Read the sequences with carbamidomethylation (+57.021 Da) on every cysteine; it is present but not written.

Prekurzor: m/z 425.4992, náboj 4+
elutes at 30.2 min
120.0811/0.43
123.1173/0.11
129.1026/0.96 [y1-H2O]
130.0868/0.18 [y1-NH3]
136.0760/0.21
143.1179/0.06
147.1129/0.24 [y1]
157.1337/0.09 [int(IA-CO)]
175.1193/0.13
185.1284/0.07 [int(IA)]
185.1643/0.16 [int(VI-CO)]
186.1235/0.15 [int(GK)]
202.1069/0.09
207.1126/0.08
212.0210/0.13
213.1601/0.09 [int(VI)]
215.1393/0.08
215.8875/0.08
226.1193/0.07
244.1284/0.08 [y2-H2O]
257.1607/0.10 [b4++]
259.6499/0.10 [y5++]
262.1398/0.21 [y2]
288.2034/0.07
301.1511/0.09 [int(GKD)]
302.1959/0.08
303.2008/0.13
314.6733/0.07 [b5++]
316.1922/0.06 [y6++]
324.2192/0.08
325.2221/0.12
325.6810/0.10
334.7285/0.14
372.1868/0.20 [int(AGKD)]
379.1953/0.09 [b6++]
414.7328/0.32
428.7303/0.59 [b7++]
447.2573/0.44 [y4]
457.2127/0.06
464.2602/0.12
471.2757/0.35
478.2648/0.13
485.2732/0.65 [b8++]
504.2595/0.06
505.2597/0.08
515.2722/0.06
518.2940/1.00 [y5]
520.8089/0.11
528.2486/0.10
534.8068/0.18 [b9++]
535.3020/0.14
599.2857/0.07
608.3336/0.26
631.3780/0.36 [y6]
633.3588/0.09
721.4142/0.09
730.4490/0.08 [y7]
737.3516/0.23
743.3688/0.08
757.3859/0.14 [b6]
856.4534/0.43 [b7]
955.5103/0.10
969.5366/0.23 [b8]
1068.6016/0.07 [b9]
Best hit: IKRDDEVIVIAGKDK
Chance of being right: 99%
PTMs: none | Error: +0.1 ppm | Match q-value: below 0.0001 | Precursor neutral mass: 1697.968 Da | Residues the ladder does not order: I1-D4, G12-K13

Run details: enzyme=trypsin. Peptides were fragmented with HCD and the spectra were recorded on Q Exactive HF-X.